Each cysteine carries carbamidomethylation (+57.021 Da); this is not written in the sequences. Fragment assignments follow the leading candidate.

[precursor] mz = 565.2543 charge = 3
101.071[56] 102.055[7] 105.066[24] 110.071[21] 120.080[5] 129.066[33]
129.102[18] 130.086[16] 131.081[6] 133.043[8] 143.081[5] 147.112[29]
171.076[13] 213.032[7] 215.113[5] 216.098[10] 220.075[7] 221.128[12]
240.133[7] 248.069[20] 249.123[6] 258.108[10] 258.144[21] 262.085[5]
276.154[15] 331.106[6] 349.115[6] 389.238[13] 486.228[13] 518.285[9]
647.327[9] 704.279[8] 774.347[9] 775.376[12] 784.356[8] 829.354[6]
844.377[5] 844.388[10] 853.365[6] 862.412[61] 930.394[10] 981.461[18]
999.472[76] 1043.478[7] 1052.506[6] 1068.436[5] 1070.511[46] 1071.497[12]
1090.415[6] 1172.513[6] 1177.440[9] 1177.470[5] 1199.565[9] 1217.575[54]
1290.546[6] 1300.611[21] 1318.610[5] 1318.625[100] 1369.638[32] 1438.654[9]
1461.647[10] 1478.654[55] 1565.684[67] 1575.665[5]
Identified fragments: 101.071 a2; 102.055 imm E; 110.071 imm H; 120.080 imm F; 129.066 b2; 129.102 y1-18; 130.086 y1-17; 133.043 imm C(cam); 147.112 y1; 216.098 b3; 220.075 internal SC-28; 221.128 internal TF-28; 248.069 internal SC; 249.123 internal TF; 258.108 internal QE; 258.144 y2-18; 262.085 internal CT; 276.154 y2; 331.106 internal SCT-18; 349.115 internal SCT; 389.238 y3; 518.285 y4; 647.327 y5; 774.347 y13-18^2; 775.376 y6; 862.412 y7; 981.461 y8-18; 999.472 y8; 1052.506 y9-18; 1070.511 y9; 1199.565 y10-18; 1217.575 y10; 1300.611 y11-18; 1318.625 y11; 1478.654 y12; 1565.684 y13
Sequence: GASCTFAHSQEELEK, 0.99
Chemical formula: C70H108N20O27S; Cleavages seen: 13 of 14; Neutral mass: 1692.741 Da; Stretches of unproven order: G1-A2

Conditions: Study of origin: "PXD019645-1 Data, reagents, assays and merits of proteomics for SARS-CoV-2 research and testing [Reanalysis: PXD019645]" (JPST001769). The digestion used trypsin. These spectra were measured on Orbitrap Fusion Lumos.